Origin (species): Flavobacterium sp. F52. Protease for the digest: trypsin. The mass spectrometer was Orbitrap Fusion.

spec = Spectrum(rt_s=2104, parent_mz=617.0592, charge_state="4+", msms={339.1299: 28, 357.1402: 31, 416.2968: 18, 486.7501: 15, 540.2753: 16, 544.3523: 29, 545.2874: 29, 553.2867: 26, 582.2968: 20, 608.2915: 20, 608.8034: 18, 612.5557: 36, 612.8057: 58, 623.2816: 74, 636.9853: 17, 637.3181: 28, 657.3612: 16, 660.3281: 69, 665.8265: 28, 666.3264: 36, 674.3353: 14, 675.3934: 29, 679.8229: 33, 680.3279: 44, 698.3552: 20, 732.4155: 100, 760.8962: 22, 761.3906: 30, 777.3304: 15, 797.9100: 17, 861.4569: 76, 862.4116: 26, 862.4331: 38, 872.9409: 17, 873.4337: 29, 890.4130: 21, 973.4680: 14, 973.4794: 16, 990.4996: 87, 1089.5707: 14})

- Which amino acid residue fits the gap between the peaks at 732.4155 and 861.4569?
  The residue mass of glutamate (E) is 129.0426, which matches the gap of 129.0414.

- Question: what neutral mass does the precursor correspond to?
  The value is 2464.208 Da, the product of (m/z − 1.00728) and 4.

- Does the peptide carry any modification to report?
  The answer is no.

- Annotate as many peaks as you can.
  416.2968 (y3 +IRK), 544.3523 (y4 +Q), 675.3934 (y5 +M), 732.4155 (y6 +G), 861.4569 (y7 +E), 990.4996 (y8 +E), 1089.5707 (y9 +V), 545.2874 (y9(2+)), 760.8962 (y13(2+)), 553.2867 (y14(3+) +H), 872.9409 (y15(2+) +S), 582.2968 (y15(3+)), 660.3281 (y17(3+) +AY), 973.4794 (y8-17), 486.7501 (y8-18(2+)), 357.1402 (b4-17), 540.2753 (b6-18), 623.2816 (b12-18(2+)), 679.8229 (b13-18(2+)), 612.5557 (precursor-18(4+)), 612.8057 (precursor-17(4+)), 680.3279 (b13-18(2+) isotope)

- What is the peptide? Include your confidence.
  #1 QGSTLAYSHGFNIVEEGMQIRK (confidence 0.99)

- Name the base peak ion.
  m/z 732.4155, ion y6, the last 6 residues (GMQIRK), charge 1+.